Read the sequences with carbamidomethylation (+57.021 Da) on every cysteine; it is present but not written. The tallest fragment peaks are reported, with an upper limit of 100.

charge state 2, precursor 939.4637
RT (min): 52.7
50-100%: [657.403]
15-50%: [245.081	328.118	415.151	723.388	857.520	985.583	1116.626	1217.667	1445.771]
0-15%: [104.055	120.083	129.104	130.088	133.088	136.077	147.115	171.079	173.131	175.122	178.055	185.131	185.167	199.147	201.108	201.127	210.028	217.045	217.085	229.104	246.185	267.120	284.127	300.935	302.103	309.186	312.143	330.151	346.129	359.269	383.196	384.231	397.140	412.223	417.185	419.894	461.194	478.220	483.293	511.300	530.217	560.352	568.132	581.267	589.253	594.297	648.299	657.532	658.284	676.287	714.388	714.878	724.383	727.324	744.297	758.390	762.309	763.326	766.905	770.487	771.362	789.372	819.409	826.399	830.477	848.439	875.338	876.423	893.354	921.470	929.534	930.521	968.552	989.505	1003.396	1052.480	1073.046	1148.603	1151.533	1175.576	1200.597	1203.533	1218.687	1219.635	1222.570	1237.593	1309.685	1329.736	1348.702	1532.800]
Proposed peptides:
#1 DETSPMTMQSIPSNLVK, probability 99%
Elemental formula: C78H132N20O29S2; Calculated monoisotopic mass: 1876.8911 Da; Mass error: +11.6 ppm; Explained intensity: 66%; Backbone bonds with an ion: 14 of 16; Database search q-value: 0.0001; Neutral mass: 1876.913 Da; Residues the ladder does not order: D1-E2, S13-N14
Annotation:
104.055  imm M
129.104  y1-H2O
130.088  y1-NH3
147.115  y1
173.131  SI-CO internal
201.108  PM-CO internal
201.127  SI internal
217.085  a2
229.104  PM internal
245.081  b2
246.185  y2
312.143  PMT-H2O internal
328.118  b3-H2O
330.151  PMT internal
346.129  b3
359.269  y3
412.223  IPSN internal
415.151  b4-H2O
417.185  TSPM internal
461.194  PMTM internal
530.217  b5
560.352  y5
589.253  PMTMQ internal
657.403  y6
676.287  PMTMQS internal
714.388  y13-H2O++
714.878  y13-NH3++
723.388  y13++
744.297  b7-H2O
758.390  y14-NH3++
762.309  b7
766.905  y14++
770.487  y7
857.520  y8
875.338  b8-H2O
893.354  b8
968.552  y9-NH3
985.583  y9
1003.396  b9-H2O
1116.626  y10
1217.667  y11
1348.702  y12
1445.771  y13
1532.800  y14

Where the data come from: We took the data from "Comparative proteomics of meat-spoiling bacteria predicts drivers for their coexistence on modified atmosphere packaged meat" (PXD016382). Conditions of this sample: material: bacterial cells; medium: meat simulation medium; time: exponential growth phase. The proteins had been digested by trypsin. Acquisition details: instrument Q Exactive HF-X, fragmentation HCD.